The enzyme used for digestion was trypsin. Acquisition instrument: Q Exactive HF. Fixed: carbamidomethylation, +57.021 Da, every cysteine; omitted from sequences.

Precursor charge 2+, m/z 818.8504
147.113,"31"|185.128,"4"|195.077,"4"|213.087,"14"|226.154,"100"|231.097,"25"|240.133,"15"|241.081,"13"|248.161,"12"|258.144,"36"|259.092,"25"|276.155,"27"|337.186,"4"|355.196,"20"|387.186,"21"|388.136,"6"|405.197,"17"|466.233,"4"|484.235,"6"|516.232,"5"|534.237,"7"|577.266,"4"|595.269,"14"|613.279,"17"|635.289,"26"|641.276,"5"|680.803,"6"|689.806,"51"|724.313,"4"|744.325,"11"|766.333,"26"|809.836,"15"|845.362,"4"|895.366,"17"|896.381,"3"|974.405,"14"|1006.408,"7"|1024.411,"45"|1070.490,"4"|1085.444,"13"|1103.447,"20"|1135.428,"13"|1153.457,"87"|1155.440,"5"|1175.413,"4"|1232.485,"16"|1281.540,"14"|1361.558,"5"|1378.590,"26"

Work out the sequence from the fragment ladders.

With a charge of 2+, the precursor at m/z 818.8504 amounts to 1635.686 Da as a neutral molecule.

We read the y series from the C-terminus, starting from water plus a proton (19.018):
y1 147.113: +128.095 = K
y2 276.155: +129.042 = E
y3 405.197: +129.042 = E
y4 534.237: +129.040 = E
y5 635.289: +101.052 = T
y6 766.333: +131.044 = M
y7 895.366: +129.033 = E
y8 1024.411: +129.045 = E
y9 1153.457: +129.046 = E
y10 1281.540: +128.083 = K
y11 1378.590: +97.050 = P
Going from the last y ion to the whole peptide (MH+): 258.10 = tentatively E + E

b ladder, starting at 1.007 for a proton, read from the N-terminus:
b2 259.092: +258.085 = tentatively E + E
b4 484.235: +225.143 = possibly K + P (order not shown)
b5 613.279: +129.044 = E
b(n) 1103.447: +490.168 = a gap that this step does not resolve
b(n) 1232.485: +129.038 = E
Going from the last b ion to the whole peptide (MH+ minus water): 386.20 = a gap that this step does not resolve

The steps fix [258.085]PKEEEMTEEEK, where a mass stands for residues that they leave open.

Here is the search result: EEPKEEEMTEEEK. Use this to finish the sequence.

The gap of 258.085 is EE, calculated 258.085.
Its calculated mass is 1635.682 Da, and the precursor gives 1635.686.

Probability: 99%
Peak labels: PK internal at 226.154 | y9 at 1153.457 | y11^2 at 689.806 | y8 at 1024.411 | y2-H2O at 258.144 | y1 at 147.113 | y2 at 276.155 | y11 at 1378.590 | y6 at 766.333 | y5 at 635.289 | b2 at 259.092 | a2 at 231.097 | y3-H2O at 387.186 | b9 at 1103.447 | EPK internal at 355.196 | y3 at 405.197 | y7 at 895.366 | b5 at 613.279 | b10 at 1232.485 | precursor-H2O^2 at 809.836 | y10 at 1281.540 | b5-H2O at 595.269 | b2-H2O at 241.081 | y9-H2O at 1135.428 | b9-H2O at 1085.444 | PKEEEM internal at 744.325 | y4 at 534.237 | y8-H2O at 1006.408 | y11-H2O^2 at 680.803 | b4 at 484.235 | EEE internal at 388.136 | y10^2 at 641.276 | b11 at 1361.558 | y4-H2O at 516.232 | EPK-H2O internal at 337.186 | b6-H2O at 724.313 | b4-H2O at 466.233